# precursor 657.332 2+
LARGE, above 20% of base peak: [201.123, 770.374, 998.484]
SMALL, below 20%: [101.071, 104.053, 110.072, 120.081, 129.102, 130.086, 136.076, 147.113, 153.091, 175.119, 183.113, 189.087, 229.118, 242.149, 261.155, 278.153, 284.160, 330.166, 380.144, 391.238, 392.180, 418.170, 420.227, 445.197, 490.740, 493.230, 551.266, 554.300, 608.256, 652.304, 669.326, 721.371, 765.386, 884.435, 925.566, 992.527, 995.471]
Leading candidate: TSLQYGIMC(+57.02)LK
Match probability: 99%
Could also be: none in contention
PTMs: carbamidomethylation on C9 | Elemental formula: C57H96N14O17S2 | Share of listed intensity explained: 23% | Measured neutral mass: 1312.649 Da | Residues the ladder does not order: T1-S2, L3-Q4, G6-I7, C9-L10
Assigned peaks:
Y immonium	136.08
y1	147.11
y7	884.44
y1-H2O	129.10
y6	721.37
y1-NH3	130.09
b3-H2O	284.16
y4	551.27
b2	189.09
M immonium	104.05
y3	420.23
y8-NH3	995.47
Q immonium	101.07

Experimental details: The sample material stems from Mus musculus. Digestion of the proteins employed trypsin. Run on Q Exactive Plus.